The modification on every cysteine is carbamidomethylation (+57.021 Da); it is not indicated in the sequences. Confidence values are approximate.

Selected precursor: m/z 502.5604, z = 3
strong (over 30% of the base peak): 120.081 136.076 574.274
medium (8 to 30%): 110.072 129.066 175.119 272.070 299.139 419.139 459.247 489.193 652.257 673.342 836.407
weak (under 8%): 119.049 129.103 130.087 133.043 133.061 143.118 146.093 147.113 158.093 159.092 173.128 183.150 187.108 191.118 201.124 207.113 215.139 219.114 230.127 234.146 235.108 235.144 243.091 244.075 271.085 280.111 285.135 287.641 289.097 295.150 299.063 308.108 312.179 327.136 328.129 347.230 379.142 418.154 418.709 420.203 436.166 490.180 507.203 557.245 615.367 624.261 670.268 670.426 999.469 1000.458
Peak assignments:
* 175.119 = y1
* 312.179 = y2
* 459.247 = y3
* 230.127 = y3++
* 574.274 = y4
* 287.641 = y4++
* 673.342 = y5
* 836.407 = y6
* 418.709 = y6++
* 999.469 = y7
* 289.097 = b2
* 436.166 = b3
* 507.203 = b4
* 670.268 = b5
* 158.093 = y1-NH3
* 295.150 = y2-NH3
* 557.245 = y4-NH3
* 271.085 = b2-H2O
* 272.070 = b2-NH3
* 418.154 = b3-H2O
* 419.139 = b3-NH3
* 489.193 = b4-H2O
* 490.180 = b4-NH3
* 652.257 = b5-H2O
* 191.118 = int FA-CO
* 207.113 = int AY-CO
* 219.114 = int FA
* 235.108 = int AY
* 280.111 = int CF-CO
* 285.135 = int FH
* 299.139 = int YY-CO
* 308.108 = int CF
* 327.136 = int YY
* 379.142 = int CFA
* 110.072 = Imm-H
* 120.081 = Imm-F
* 133.043 = Imm-C(cam)
* 136.076 = Imm-Y
Peptide call: QCFAYYVDFHR, probability 99%
PTMs: only the fixed ones
Molecular formula: C70H92N18O18S
Error: +2.4 ppm
Explained intensity: 80%
Cleavages seen: 9 of 10
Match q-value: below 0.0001
Observed mass: 1504.659 Da

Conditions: The runs appear to be proteomic (1 µg total) injections of what may be sand samples, possibly extracted with acetic acid. They fall into two groups (e1 and e2) with three runs each. Apparently 1 µg total protein injected on a Q Exactive with a 12 cm column at room temperature; acetic acid may have been used in extraction. The proteins underwent trypsin digestion. Acquired with HCD fragmentation.